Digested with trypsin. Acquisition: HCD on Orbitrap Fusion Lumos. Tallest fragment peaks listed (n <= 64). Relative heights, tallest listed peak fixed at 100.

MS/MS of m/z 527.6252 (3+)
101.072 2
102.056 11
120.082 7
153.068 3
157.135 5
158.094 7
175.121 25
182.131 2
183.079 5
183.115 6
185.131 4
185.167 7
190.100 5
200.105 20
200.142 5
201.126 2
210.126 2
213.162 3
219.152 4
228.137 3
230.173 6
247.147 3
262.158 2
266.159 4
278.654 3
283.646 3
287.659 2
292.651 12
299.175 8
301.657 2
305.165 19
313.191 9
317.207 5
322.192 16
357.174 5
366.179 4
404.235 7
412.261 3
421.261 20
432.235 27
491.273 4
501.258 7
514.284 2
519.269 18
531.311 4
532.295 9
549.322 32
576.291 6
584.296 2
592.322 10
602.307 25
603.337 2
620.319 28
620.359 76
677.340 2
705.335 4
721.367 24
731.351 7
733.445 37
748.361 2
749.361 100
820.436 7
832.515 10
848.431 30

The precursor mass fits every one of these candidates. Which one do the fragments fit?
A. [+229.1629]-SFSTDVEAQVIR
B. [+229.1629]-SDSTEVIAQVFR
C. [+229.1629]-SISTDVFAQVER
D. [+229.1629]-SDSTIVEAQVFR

Choice B ([+229.1629]-SDSTEVIAQVFR). Matched ions (b and y): 2 for A, 13 for B, 3 for C and 9 for D.

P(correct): 0.99
Annotated peaks: b5 (749.36); y5 (620.36); y6 (733.45); y4 (549.32); b6 (848.43); b4 (620.32); b2 (432.24); y1 (175.12); b4-H2O (602.31); a5 (721.37); int(AQ) (200.11); y3 (421.26); y2-NH3 (305.17); b3 (519.27); y2 (322.19); immonium E (102.06); a4 (592.32); y7 (832.52); int(IAQ) (313.19); y4-NH3 (532.30); int(AQV) (299.18); int(VI-CO) (185.17); immonium F (120.08); b3-H2O (501.26); a6 (820.44); y1-NH3 (158.09); b5-H2O (731.35); cleaved tag (230.17); b1 (317.21); int(IA-CO) (157.14); int(QV-CO) (200.14); int(IA) (185.13); y4-H2O (531.31); int(VF-CO) (219.15); a3 (491.27); int(VI) (213.16); int(VF) (247.15); int(VIAQ) (412.26); int(QV) (228.14); immonium Q (101.07); y5-NH3 (603.34)